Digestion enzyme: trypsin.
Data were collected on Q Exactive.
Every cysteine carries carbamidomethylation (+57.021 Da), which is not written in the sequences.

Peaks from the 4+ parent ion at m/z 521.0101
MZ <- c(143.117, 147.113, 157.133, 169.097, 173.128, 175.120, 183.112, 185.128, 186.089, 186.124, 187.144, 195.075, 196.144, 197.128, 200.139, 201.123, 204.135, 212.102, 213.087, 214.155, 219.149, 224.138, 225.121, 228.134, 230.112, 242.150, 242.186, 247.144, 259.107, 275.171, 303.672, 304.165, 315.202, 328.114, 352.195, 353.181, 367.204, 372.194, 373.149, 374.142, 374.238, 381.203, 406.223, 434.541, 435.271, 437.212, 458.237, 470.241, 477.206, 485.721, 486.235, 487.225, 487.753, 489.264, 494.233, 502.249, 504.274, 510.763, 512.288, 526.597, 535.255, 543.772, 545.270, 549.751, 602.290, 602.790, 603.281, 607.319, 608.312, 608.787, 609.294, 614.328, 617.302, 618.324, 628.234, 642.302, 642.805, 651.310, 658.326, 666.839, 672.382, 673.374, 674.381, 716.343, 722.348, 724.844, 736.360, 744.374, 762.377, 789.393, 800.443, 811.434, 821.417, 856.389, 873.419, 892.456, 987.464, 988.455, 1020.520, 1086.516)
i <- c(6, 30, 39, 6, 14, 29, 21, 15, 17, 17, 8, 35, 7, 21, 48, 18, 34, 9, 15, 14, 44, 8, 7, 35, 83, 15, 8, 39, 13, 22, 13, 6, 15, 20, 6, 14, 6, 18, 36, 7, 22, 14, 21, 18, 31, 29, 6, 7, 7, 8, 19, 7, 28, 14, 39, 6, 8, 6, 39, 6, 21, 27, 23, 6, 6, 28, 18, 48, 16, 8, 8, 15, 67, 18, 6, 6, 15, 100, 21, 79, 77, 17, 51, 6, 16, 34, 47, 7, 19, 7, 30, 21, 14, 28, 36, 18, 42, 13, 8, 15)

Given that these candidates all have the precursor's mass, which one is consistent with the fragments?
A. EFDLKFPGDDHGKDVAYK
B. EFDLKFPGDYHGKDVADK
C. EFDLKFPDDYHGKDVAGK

Best fit: C

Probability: 0.90
Peak annotations:
y1: 147.113
y2-H2O: 186.124
y2: 204.135
internal-VAG: 228.134
b2-H2O: 259.107
y3: 275.171
internal-PDD: 328.114
y4: 374.238
y8^2+: 406.223
y12^3+: 434.541
b4-H2O: 487.225
y9^2+: 487.753
y5: 489.264
y10^2+: 545.270
y16^3+: 602.290
y11^2+: 602.790
internal-PDDYH: 628.234
y12-H2O^2+: 642.302
y12-NH3^2+: 642.805
y12^2+: 651.310
y7: 674.381
y13^2+: 724.844
b6-H2O: 762.377
y8: 811.434